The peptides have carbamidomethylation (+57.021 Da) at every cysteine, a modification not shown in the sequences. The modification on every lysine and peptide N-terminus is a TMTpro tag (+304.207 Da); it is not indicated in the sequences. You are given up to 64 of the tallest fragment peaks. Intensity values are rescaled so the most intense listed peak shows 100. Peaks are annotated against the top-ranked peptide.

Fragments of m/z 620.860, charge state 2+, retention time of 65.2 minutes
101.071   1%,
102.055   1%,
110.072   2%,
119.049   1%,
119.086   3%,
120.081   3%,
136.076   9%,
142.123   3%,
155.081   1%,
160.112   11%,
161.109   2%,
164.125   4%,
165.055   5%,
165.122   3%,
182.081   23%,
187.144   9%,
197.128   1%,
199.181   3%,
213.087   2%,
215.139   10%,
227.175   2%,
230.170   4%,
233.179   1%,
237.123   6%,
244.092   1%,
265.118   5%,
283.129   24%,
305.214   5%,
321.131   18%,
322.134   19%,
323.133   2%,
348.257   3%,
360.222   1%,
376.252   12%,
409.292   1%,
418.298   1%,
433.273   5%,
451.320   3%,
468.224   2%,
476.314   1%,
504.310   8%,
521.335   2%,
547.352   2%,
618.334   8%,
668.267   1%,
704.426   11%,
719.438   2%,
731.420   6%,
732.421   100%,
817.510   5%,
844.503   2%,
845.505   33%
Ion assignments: 136.076 Imm-Y, 182.081 y1, 187.144 internal-IT-CO, 197.128 internal-IT-H2O, 199.181 internal-II-CO, 215.139 internal-IT, 227.175 internal-II, 244.092 internal-GAD, 265.118 y2-H2O, 283.129 y2, 305.214 intact tag, 348.257 a1, 376.252 b1, 433.273 b2, 476.314 a3, 504.310 b3, 704.426 a5, 732.421 b5, 817.510 a6, 845.505 b6
Best candidate: AGADIIITY
Certainty: 99%
Explained intensity: 69%; Backbone bonds with an ion: 7 of 8; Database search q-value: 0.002; Protein: Delta-aminolevulinic acid dehydratase (ALAD, P13716); Organism: Homo sapiens; Measured neutral mass: 1239.705 Da; Specificity: one end was not made by the enzyme; Residues the ladder does not order: D4-I5

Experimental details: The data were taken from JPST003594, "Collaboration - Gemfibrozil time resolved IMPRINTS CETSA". In terms of species, the sample is from Homo sapiens. Digested with trypsin. The instrument was Q Exactive, and the fragmentation method was HCD.